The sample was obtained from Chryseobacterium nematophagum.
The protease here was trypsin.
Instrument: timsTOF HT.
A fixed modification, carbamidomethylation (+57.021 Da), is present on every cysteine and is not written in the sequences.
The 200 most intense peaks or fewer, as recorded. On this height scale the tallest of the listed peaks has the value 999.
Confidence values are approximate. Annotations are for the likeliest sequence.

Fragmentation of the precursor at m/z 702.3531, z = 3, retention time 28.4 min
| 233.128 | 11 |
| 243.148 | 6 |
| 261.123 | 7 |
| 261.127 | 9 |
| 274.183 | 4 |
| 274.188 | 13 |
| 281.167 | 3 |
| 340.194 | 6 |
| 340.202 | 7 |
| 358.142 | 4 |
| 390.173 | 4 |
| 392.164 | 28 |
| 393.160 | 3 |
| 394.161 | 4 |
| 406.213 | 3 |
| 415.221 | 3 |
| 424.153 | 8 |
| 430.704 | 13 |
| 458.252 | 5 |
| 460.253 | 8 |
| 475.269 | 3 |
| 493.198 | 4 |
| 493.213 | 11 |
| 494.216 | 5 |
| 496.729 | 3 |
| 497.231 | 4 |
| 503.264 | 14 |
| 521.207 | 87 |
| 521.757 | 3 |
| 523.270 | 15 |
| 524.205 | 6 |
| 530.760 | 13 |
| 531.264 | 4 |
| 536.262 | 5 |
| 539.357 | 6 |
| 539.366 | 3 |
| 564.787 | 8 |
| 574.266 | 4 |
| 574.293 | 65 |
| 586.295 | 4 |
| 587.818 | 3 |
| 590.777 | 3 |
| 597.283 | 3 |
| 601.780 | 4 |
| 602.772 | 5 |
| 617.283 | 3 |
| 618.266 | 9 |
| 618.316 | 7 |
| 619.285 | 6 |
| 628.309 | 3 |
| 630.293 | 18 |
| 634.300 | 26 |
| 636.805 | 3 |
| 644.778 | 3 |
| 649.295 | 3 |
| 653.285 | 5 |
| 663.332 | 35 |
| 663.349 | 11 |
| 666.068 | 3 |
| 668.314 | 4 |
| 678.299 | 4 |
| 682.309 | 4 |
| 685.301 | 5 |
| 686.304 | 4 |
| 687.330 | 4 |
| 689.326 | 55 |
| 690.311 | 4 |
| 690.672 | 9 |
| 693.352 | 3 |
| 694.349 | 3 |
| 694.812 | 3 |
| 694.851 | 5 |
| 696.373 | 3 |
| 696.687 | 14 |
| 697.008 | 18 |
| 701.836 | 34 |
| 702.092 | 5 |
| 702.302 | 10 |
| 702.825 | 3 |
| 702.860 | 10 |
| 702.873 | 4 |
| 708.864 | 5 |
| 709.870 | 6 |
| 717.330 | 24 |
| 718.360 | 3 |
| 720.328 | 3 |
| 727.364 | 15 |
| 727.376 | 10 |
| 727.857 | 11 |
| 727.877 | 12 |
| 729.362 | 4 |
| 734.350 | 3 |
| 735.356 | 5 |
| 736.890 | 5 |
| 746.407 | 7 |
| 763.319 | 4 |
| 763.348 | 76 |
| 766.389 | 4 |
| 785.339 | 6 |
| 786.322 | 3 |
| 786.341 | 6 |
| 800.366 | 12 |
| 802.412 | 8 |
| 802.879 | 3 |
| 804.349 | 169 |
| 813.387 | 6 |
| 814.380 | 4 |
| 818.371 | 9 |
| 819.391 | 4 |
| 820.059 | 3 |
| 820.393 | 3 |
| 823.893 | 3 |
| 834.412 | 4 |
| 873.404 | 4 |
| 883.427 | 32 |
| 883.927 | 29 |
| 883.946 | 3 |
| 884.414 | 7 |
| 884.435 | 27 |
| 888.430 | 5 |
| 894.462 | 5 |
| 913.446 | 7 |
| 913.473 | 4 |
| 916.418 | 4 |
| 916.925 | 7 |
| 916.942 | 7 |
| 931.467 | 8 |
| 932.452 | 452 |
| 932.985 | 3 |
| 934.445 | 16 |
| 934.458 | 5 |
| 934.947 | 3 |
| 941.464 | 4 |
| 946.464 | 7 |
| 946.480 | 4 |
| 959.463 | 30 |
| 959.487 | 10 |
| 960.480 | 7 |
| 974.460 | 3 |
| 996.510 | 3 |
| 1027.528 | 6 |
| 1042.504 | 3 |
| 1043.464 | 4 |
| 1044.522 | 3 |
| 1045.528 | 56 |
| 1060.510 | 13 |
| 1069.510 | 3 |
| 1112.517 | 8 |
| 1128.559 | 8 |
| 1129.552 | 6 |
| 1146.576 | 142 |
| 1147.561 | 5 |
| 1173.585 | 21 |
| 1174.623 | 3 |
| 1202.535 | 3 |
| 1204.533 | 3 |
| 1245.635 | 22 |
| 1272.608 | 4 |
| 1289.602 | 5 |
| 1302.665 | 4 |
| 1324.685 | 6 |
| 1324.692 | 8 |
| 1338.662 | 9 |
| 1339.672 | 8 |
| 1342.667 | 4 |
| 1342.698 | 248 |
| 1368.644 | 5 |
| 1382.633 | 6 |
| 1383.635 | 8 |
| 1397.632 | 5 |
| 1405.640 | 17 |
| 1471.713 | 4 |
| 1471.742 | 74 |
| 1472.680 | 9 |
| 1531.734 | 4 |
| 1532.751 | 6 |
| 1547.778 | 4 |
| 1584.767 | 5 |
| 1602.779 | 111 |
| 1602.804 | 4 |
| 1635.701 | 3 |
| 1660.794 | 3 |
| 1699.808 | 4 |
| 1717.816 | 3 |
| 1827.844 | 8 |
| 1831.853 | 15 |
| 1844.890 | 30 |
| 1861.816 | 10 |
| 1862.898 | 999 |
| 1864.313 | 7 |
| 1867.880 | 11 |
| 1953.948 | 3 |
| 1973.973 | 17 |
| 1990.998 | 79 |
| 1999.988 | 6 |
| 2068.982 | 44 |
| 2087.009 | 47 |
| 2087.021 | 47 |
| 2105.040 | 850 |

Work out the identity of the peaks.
[(274.188, "y2 +VR"), (460.253, "y4 +GE"), (574.293, "y5 +N"), (689.326, "y6 +D"), (804.349, "y7 +D"), (932.452, "y8 +K"), (1045.528, "y9 +L"), (523.270, "y9++"), (1146.576, "y10 +T"), (1245.635, "y11 +V"), (1342.698, "y12 +P"), (1471.742, "y13 +E"), (1602.779, "y14 +M"), (883.427, "y15++ +Y"), (1862.898, "y16 +P"), (1990.998, "y17 +K"), (243.148, "b3 +GGK"), (340.202, "b4 +P"), (503.264, "b5 +Y"), (634.300, "b6 +M"), (763.348, "b7 +E"), (430.704, "b8++ +P"), (959.463, "b9 +V"), (1060.510, "b10 +T"), (530.760, "b10++"), (1173.585, "b11 +L"), (708.864, "b13++ +KD"), (1531.734, "b14 +D"), (766.389, "b14++"), (1831.853, "b17 +NGE"), (916.418, "b17++"), (394.161, "y7-NH3++"), (1027.528, "y9-H2O"), (1128.559, "y10-H2O"), (564.787, "y10-H2O++"), (1324.685, "y12-H2O"), (663.332, "y12-NH3++"), (727.364, "y13-H2O++"), (1584.767, "y14-H2O"), (1844.890, "y16-H2O"), (1973.973, "y17-NH3"), (617.283, "b6-NH3"), (941.464, "b9-H2O"), (1042.504, "b10-H2O"), (521.757, "b10-H2O++"), (814.380, "b15-H2O++"), (475.269, "a5"), (931.467, "a9"), (2105.040, "precursor"), (233.128, "internal-PY-CO"), (261.123, "internal-PY"), (358.142, "internal-MEP"), (392.164, "internal-PYM"), (424.153, "internal-YME"), (521.207, "internal-PYME"), (539.357, "internal-PVTLK"), (717.330, "internal-PYMEPV"), (531.264, "b10++ M+1"), (883.927, "y15++ M+1"), (884.435, "y15++ M+2"), (916.925, "b17++ M+1"), (1129.552, "y10-H2O M+1")]

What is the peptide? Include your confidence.
GGKPYMEPVTLKDDNGEVR, 0.99